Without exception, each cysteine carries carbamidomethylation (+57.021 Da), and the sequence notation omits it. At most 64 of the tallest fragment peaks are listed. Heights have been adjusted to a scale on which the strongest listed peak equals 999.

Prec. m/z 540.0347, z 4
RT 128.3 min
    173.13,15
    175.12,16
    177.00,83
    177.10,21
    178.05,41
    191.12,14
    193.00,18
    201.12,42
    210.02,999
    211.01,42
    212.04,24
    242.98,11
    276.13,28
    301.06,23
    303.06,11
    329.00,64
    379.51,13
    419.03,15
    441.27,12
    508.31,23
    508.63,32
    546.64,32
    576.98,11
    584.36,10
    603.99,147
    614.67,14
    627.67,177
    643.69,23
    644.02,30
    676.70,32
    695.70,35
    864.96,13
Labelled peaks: no ion series assigned
Possible identities: none found
Measured neutral mass: 2156.110 Da

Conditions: Species listed for the study: Homo sapiens and Mus musculus. The protease used was trypsin. Spectra from Q Exactive.